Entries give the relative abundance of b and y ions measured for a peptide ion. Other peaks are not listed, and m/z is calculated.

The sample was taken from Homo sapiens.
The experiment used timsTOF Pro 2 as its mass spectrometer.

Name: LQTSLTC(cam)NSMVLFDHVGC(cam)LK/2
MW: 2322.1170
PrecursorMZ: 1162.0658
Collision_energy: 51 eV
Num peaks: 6
576.317 55 y5
644.361 44 b6
713.376 100 y6
828.403 65 y7
1005.467 49 b9
1088.556 58 y9

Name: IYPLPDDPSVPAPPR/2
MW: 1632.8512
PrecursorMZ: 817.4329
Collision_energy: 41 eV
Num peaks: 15
277.155 49 b2
369.224 14 y3
374.207 15 b3
487.292 13 b4
537.314 100 y5
584.344 5 b5
636.383 8 y6
723.415 18 y7
814.398 21 b7
820.468 46 y8
935.495 24 y9
1050.521 10 y10
1147.574 58 y11
1260.658 4 y12
1357.711 10 y13

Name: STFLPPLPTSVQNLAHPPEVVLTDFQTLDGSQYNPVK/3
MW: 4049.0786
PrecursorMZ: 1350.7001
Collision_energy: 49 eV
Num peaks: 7
336.155 100 b3
343.234 66 y3
449.239 81 b4
457.277 52 y4
546.292 82 b5
756.429 88 b7
892.452 31 y8

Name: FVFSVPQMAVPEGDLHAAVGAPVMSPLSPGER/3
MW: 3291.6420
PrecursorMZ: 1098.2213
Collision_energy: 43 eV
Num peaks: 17
247.144 63 b2
394.213 59 b3
481.245 100 b4
487.242 84 y9(2+)
545.268 58 y5
580.313 58 b5
913.451 35 b17(2+)
998.503 88 b19(2+)
1007.502 21 b9
1027.014 58 b20(2+)
1094.047 48 y22(2+)
1106.570 62 b10
1169.598 62 y11
1244.620 55 y25(2+)
1297.657 47 y13
1357.175 53 y27(2+)
1538.800 23 y16

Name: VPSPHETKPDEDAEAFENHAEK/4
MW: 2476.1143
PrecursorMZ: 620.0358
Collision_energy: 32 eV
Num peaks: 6
364.172 100 y6(2+)
598.294 79 y5
727.337 80 y6
874.405 78 y7
945.442 63 y8
1048.961 59 y18(2+)